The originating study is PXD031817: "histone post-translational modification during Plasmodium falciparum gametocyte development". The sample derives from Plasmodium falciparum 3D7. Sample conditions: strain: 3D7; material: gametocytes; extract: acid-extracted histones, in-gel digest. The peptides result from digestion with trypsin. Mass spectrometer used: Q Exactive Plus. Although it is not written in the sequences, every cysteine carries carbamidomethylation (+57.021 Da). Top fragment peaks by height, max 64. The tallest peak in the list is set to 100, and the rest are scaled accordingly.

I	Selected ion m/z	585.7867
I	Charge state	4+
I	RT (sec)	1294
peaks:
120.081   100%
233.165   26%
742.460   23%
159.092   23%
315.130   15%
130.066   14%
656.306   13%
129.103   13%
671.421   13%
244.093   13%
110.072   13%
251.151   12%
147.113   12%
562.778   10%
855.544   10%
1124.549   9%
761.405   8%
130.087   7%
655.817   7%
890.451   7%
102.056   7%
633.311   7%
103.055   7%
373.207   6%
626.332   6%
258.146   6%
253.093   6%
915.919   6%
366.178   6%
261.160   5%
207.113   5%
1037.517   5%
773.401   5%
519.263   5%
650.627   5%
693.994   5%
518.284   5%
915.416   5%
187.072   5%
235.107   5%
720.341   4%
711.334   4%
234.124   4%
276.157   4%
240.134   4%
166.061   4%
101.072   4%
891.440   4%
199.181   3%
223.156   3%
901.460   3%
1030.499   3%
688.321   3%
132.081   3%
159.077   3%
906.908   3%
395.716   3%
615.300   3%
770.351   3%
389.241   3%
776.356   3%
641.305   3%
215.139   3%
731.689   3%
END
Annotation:
- 147.113: y_1 +K
- 276.157: y_2 +E
- 389.241: y_3 +L
- 518.284: y_4 +E
- 633.311: y_5 +D
- 761.405: y_6 +K
- 890.451: y_7 +E
- 1037.517: y_8 +F
- 519.263: y_8++
- 1124.549: y_9 +S
- 562.778: y_9++
- 655.817: y_10++ +W
- 720.341: y_11++ +E
- 915.416: y_14++ +DFQ
- 656.306: y_15+++ +H
- 693.994: y_16+++ +L
- 731.689: y_17+++ +L
- 261.160: b_2 +FL
- 626.332: b_5 +LHD
- 773.401: b_6 +F
- 901.460: b_7 +Q
- 1030.499: b_8 +E
- 129.103: y_1-H2O
- 130.087: y_1-NH3
- 258.146: y_2-H2O
- 615.300: y_5-H2O
- 711.334: y_11-H2O++
- 906.908: y_14-NH3++
- 233.165: a_2
- 207.113: internal-SF-CO
- 223.156: internal-LH-CO
- 235.107: internal-SF
- 251.151: internal-LH
- 253.093: internal-HD
- 366.178: internal-LHD
- 101.072: immonium Q
- 102.056: immonium E
- 110.072: immonium H
- 120.081: immonium F
- 159.092: immonium W
- 915.919: y_14++ isotope
Top hit: FLLHDFQEWSFEKDELEK 99%
Mods: none; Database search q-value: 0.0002; Protein match: Osmiophilic body protein G377 (PF3D7_1250100, Q8I4T3); Protein positions: 1515-1532; Taxon: Plasmodium falciparum